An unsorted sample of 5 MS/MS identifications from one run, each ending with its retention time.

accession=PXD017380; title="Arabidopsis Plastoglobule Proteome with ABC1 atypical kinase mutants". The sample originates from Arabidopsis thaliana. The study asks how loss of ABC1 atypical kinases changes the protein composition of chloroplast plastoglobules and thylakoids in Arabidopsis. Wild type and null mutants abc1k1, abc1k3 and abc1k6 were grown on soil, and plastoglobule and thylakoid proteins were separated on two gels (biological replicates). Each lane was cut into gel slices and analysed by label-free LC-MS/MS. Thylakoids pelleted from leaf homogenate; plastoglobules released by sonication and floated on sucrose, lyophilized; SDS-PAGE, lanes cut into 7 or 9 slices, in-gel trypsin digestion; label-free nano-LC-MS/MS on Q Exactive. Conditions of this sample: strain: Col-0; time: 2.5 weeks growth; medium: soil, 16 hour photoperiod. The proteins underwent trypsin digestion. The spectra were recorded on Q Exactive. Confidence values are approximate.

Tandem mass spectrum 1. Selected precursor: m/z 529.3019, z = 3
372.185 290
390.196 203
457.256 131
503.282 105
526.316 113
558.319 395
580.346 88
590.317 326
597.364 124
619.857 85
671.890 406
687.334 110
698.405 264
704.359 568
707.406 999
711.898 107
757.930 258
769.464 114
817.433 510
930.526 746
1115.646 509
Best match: ATANIK(cam)LLNSIENK (90%)
Annotation:
mz,ion
390.20,y3
503.28,y4
590.32,y5
704.36,y6
817.43,y7
930.53,y8
1115.65,y9
558.32,y9^2+
671.89,y11^2+
707.41,y12^2+
757.93,y13^2+
769.46,b7
372.19,y3-H2O
687.33,y6-NH3
457.26,y8-NH3^2+
698.41,y12-H2O^2+
Eluted at 29.9 min

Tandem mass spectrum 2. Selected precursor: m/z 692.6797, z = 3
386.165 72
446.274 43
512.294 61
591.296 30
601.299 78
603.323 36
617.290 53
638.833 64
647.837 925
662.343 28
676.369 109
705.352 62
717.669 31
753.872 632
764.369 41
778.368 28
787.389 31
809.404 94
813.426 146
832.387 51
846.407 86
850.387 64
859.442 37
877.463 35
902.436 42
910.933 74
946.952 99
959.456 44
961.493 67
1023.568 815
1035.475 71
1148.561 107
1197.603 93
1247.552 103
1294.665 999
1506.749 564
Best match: AIAEGQPDPC(pam)PLHTEWLK (90%)
Annotation:
mz,ion
446.27,y3
676.37,y5
813.43,y6
1023.57,y8
512.29,y8^2+
1197.60,y9
1294.67,y10
647.84,y10^2+
705.35,y11^2+
1506.75,y12
753.87,y12^2+
846.41,y14^2+
910.93,y15^2+
638.83,y10-H2O^2+
809.40,y13-NH3^2+
902.44,y15-NH3^2+
764.37,b8-H2O
1035.48,b10-H2O
Eluted at 32.8 min

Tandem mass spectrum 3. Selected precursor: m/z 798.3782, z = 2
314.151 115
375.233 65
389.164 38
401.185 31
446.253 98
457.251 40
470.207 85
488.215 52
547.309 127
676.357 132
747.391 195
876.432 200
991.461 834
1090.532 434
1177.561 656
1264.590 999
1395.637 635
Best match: VTMSSVDEAETAVEK (99%)
Annotation:
mz,ion
547.31,y5
676.36,y6
747.39,y7
876.43,y8
991.46,y9
1090.53,y10
1177.56,y11
1264.59,y12
1395.64,y13
314.15,b3-H2O
401.19,b4-H2O
488.22,b5-H2O
Eluted at 30.0 min

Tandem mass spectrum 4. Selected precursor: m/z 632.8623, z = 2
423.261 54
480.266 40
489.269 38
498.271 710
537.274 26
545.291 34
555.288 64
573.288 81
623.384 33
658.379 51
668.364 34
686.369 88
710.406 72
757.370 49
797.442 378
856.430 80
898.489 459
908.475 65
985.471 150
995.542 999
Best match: LGVPTSSSLLYK (99%)
Annotation:
mz,ion
423.26,y3
710.41,y6
797.44,y7
898.49,y8
995.54,y9
498.27,y9^2+
489.27,y9-H2O^2+
573.29,int. PTSSSL
Eluted at 32.4 min

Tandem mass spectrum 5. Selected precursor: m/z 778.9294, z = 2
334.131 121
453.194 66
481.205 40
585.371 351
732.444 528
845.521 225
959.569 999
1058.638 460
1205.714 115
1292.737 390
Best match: YTSFVNLFPLLSR (99%)
Annotation:
mz,ion
585.37,y5
732.44,y6
845.52,y7
959.57,y8
1058.64,y9
1205.71,y10
1292.74,y11
481.21,b4-H2O
Eluted at 44.4 min